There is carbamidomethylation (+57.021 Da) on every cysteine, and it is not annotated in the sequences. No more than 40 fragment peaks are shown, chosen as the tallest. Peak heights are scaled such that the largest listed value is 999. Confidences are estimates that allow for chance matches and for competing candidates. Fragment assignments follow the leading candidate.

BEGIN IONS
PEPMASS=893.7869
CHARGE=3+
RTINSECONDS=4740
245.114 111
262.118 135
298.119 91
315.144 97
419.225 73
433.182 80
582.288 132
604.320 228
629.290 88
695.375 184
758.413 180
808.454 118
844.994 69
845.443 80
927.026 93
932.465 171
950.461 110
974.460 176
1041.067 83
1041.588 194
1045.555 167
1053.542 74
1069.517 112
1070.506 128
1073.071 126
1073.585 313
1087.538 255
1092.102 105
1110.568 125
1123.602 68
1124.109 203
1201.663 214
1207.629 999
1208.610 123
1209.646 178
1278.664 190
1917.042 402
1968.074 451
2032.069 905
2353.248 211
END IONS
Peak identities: 419.225: y4, 582.288: y5, 604.320: y12 2+, 629.290: b6, 695.375: y6, 808.454: y7, 974.460: b9, 1053.542: y10, 1069.517: b10-H2O, 1070.506: b10-NH3, 1087.538: b10, 1110.568: y11, 1207.629: y12, 1278.664: y13
Call: TPTNTNTPFLWQAPGSSAILYSGQK, probability 0.90
Mods: none; Theoretical neutral mass: 2678.3340 Da; Precursor mass error: +1.8 ppm; Bonds covered: 11 of 24; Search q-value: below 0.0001; Source protein: Glycosyltransferase 2 (SMACR_04803, A0A8S9A413); Location: 486-510; Species: Sordaria macrospora; Neutral mass: 2678.339 Da

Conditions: This one is from Sordaria macrospora. Experimental condition: strain: R19027 (wild type); genotype: wild type; genome: PRJNA391581; material: mycelium; time: 7 days; medium: BMM liquid medium; method: trypsin digestion, pH 8. Protein cleavage by trypsin.